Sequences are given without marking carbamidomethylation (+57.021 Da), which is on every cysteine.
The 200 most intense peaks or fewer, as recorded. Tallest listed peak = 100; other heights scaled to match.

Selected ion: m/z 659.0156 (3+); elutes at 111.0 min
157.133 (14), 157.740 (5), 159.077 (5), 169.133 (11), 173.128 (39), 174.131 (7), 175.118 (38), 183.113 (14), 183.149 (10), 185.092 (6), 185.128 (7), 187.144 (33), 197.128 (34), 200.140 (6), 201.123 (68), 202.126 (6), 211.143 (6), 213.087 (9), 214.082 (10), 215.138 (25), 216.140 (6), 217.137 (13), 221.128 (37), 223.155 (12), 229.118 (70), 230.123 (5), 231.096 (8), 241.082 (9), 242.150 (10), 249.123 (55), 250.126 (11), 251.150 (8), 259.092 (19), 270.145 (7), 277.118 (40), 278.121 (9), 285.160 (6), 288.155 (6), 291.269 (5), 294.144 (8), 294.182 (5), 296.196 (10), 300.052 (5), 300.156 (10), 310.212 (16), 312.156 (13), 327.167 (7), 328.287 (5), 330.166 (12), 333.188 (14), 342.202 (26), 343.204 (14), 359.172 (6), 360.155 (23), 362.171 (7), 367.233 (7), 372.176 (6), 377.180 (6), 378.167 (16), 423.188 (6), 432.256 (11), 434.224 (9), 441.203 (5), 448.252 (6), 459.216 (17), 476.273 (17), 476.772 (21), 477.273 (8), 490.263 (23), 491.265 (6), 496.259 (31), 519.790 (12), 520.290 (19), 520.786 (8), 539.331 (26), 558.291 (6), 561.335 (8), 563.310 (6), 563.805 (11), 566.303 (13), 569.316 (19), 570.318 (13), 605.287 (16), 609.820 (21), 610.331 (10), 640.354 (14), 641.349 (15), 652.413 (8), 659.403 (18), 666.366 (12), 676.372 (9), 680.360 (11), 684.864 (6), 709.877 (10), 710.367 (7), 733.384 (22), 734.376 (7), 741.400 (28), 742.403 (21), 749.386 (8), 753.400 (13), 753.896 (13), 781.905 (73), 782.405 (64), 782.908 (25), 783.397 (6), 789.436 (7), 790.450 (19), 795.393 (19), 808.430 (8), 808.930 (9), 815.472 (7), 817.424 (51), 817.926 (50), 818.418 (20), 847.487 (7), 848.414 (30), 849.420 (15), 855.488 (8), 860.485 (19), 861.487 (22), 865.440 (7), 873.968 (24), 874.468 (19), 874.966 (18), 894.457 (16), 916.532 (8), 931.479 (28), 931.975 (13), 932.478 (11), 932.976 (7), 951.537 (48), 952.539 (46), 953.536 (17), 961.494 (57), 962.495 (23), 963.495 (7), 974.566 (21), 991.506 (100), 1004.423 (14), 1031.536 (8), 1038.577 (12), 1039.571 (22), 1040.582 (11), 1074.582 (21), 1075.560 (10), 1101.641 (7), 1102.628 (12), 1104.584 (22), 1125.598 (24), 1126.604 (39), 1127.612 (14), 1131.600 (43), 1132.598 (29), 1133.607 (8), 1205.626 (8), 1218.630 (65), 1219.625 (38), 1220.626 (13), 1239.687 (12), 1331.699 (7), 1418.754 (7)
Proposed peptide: IDLAGSSLSGILDKDLSDR 0.99
Formula: C83H143N23O32; Matched intensity: 41%; Bonds covered: 17 of 18; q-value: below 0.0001; From protein: SH3 domain-containing kinase-binding protein 1 (SH3KBP1, Q96B97); Protein's organism: Homo sapiens; Stretches of unproven order: S17-D18
Assignments:
mz,ion
175.12,y1
201.12,a2
202.13,a2 iso1
229.12,b2
230.12,b2 iso1
242.15,internal-LAG
270.15,internal-SSL-H2O
288.16,internal-SSL
294.14,y5-H2O^2
300.16,internal-DLA
342.20,b3
360.16,y3-NH3
377.18,y3
490.26,y4
491.27,y4 iso1
566.30,y10^2
605.29,y5
609.82,y11^2
666.37,y12^2
709.88,y13^2
733.38,y6
753.40,y14^2
753.90,y14^2 iso1
781.91,y15^2
782.41,y15^2 iso1
782.91,y15^2 iso2
817.42,y16^2
817.93,y16^2 iso1
848.41,y7
849.42,y7 iso1
873.97,y17^2
874.47,y17^2 iso1
874.97,y17^2 iso2
931.48,y18^2
931.98,y18^2 iso1
932.48,y18^2 iso2
932.98,y18^2 iso3
961.49,y8
962.50,y8 iso1
963.50,y8 iso2
1074.58,y9
1131.60,y10
1132.60,y10 iso1
1133.61,y10 iso2
1218.63,y11
1219.63,y11 iso1
1220.63,y11 iso2
1418.75,y13
Probably mixed in: ITLPVDFVTADK/2 at m/z 659.86, with b2 215.14, y4 434.22, y6 680.36, y7 795.39, y8 894.46, y9 991.51

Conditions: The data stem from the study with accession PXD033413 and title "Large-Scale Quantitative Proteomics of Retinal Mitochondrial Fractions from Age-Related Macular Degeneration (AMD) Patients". Organism(s): Homo sapiens. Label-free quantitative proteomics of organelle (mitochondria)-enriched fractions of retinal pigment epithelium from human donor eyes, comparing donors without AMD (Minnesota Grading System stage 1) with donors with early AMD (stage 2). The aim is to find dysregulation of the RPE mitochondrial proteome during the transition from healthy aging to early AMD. The sample: material: retinal pigment epithelium, organelle-enriched fraction; clinical group: early AMD (Minnesota Grading System stage 2). Protein digestion was performed with trypsin. What were the spectra measured on? Orbitrap Fusion Lumos.